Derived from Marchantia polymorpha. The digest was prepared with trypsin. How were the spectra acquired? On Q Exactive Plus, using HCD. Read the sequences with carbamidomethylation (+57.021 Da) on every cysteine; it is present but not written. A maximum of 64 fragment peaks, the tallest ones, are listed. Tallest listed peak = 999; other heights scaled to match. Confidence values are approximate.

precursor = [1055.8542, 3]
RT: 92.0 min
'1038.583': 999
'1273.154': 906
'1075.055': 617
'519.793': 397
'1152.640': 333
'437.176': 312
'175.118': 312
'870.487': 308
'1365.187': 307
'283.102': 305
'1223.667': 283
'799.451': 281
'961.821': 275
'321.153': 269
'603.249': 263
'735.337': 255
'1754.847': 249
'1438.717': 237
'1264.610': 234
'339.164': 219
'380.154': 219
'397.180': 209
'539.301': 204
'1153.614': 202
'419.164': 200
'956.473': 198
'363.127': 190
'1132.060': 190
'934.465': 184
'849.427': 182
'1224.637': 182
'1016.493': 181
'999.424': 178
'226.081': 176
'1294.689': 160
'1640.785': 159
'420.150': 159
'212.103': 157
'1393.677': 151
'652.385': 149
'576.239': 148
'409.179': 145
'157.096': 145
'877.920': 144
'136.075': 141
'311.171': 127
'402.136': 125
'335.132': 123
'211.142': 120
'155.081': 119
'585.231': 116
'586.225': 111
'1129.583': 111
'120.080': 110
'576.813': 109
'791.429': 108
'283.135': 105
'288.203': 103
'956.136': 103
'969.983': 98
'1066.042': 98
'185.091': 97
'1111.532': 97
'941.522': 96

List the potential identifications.
[-17.0265]-QNGPGPSPNANPLALNSDGSAANPAAFLNHLR
Probability correct: 99%

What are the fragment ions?
120.08 imm(F), 155.08 internal GP, 157.10 internal PS-CO, 175.12 y1, 185.09 internal PS, 211.14 internal PL, 212.10 internal PN, 226.08 b2, 283.10 b3, 288.20 y2, 339.16 internal PGPS, 363.13 b4-NH3, 380.15 b4, 397.18 internal PNAN, 409.18 a5, 419.16 b5-H2O, 420.15 b5-NH3, 437.18 b5, 519.79 y9++, 539.30 y4, 576.81 y10++, 603.25 b7-H2O, 652.39 y5, 799.45 y6, 870.49 y7, 877.92 y17++, 934.47 y18++, 941.52 y8, 961.82 y29+++, 969.98 y19++, 999.42 b11-H2O, 1038.58 y9, 1066.04 y21-H2O++, 1075.06 y21++, 1132.06 y22++, 1152.64 y10, 1223.67 y11, 1224.64 y24++, 1264.61 y25-NH3++, 1273.15 y25++, 1294.69 y12, 1365.19 y27++, 1393.68 y28++, 1640.79 y16, 1754.85 y17